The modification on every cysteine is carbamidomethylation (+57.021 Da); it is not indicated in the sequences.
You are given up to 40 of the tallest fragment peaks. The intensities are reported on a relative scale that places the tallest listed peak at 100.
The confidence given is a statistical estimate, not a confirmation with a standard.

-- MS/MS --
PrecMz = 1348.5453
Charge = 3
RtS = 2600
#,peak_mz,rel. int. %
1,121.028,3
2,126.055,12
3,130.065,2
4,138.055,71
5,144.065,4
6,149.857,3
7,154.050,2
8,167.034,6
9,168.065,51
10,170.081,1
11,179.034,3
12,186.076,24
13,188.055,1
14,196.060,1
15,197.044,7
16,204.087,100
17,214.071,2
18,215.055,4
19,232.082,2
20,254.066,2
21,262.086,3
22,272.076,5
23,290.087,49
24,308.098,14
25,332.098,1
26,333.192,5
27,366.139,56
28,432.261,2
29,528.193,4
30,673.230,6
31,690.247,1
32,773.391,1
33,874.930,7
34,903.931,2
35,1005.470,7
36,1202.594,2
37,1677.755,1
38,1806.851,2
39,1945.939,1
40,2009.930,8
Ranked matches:
1) TCPAGIM(ox)GEN(HexNAc4Hex5NeuGc2)NTLVWK: 90%
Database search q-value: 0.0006
Protein's organism: Mus musculus
Neutral mass: 4042.614 Da
Order not fixed by the main ion series: T1-C2, P3-L13, W15-K16
Labelled peaks:
138.06  oxonium HexNAc fragment
144.07  oxonium HexNAc fragment
168.07  oxonium HexNAc-2H2O
186.08  oxonium HexNAc-H2O
204.09  oxonium HexNAc
262.09  b(2)
290.09  oxonium NeuGc-H2O
308.10  oxonium NeuGc
333.19  y(2)
366.14  oxonium HexHexNAc
432.26  y(3)
528.19  oxonium Hex2HexNAc
773.39  y(14)^2+
903.93  Y0^2+
1005.47  Y1^2+
1806.85  Y0
2009.93  Y1

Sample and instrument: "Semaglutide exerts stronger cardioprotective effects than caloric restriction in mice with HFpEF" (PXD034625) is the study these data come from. The sample under study is from Mus musculus. Conditions of this sample: material: blood plasma. Enzyme used for proteolysis: trypsin. Method used for fragmentation: HCD.